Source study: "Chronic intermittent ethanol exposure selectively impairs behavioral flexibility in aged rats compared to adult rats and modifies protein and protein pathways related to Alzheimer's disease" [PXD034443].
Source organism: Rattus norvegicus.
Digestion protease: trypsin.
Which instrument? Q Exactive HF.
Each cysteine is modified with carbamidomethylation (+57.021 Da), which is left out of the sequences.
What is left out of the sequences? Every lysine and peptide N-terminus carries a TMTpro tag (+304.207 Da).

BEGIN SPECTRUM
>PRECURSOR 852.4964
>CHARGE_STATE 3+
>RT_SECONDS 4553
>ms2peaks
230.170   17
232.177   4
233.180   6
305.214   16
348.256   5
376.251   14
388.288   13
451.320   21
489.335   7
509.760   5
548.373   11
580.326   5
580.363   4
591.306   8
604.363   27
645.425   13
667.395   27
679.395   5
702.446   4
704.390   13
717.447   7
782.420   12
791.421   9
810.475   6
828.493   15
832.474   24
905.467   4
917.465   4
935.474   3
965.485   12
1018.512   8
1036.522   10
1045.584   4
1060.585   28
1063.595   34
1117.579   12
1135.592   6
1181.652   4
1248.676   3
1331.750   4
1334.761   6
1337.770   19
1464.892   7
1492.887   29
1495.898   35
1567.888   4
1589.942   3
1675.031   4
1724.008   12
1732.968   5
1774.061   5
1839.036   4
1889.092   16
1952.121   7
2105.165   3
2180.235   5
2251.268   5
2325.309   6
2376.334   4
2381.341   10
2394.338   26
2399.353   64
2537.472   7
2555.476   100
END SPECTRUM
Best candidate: ALDIDLDKPLADSEK, confident
Modified residues: only the fixed ones; Theoretical neutral mass: 2554.4676 Da; Mass error: -0.1 ppm; Bonds covered: 12 of 14; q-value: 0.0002; Organism: Rattus norvegicus; Observed mass: 2554.467 Da
Fragment ions: 305.214 -> tag ion; 348.256 -> a1; 376.251 -> b1; 451.320 -> y1; 489.335 -> b2; 580.363 -> y2; 604.363 -> b3; 667.395 -> y3; 717.447 -> b4; 782.420 -> y4; 832.474 -> b5; 1045.584 -> y7-H2O; 1060.585 -> b7; 1063.595 -> y7; 1464.892 -> a8; 1492.887 -> b8; 1495.898 -> y8; 1589.942 -> b9; 1724.008 -> y10; 1774.061 -> b11; 1839.036 -> y11; 1889.092 -> b12; 1952.121 -> y12; 2105.165 -> b14; 2180.235 -> y14; 2555.476 -> prec